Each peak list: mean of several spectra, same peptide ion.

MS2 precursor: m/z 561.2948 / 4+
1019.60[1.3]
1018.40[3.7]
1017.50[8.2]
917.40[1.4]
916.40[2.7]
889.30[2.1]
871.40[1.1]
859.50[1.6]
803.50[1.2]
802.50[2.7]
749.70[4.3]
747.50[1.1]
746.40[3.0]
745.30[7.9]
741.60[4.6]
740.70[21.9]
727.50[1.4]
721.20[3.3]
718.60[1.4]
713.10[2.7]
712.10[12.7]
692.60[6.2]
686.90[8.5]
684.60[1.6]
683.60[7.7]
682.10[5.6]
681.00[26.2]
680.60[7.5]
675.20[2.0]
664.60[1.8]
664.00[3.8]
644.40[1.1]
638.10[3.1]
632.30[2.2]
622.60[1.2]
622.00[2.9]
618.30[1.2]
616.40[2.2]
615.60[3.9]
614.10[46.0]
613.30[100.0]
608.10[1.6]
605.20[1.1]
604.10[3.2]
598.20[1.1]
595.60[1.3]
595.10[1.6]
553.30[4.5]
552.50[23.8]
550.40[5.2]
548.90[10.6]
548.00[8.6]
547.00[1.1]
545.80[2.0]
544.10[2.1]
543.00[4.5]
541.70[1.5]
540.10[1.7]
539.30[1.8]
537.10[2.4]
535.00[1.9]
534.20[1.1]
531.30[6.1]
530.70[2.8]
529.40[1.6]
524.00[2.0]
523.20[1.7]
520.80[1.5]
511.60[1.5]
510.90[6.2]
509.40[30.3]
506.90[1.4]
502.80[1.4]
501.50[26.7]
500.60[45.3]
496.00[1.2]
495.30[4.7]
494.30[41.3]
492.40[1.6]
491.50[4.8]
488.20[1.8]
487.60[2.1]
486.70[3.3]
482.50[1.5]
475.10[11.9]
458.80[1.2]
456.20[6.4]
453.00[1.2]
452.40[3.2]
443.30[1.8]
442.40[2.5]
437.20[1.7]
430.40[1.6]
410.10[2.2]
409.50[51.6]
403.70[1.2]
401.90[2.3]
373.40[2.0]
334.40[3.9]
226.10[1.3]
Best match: ALKESSEGGGTPQPPPRPPSPR - 99%
Elemental formula: C96H156N30O32
Order not fixed by the main ion series: A1-L2, K3-E4, S5-E7, P12-Q13, P14-P18, P19-R22
Peak annotations: 409.50 y11³⁺; 442.40 b4; 456.20 y4; 475.10 y14-H2O³⁺; 509.40 b11²⁺; 548.90 b12-H2O²⁺; 613.30 y11²⁺; 622.00 b13²⁺; 664.00 y12²⁺; 681.00 y20-H2O³⁺ or y20-NH3³⁺; 686.90 y20³⁺; 712.10 y14-H2O²⁺; 740.70 y15-H2O²⁺ or y15-NH3²⁺; 745.30 b7; 746.40 b7+i; 802.50 b8; 803.50 b8+i; 916.40 b10; 917.40 b10+i; 1017.50 b11; 1018.40 b11+i

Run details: Taxon: Rattus norvegicus. Fragment ions were generated by CID. Fragments were measured at unit resolution, so match them within 0.5 m/z.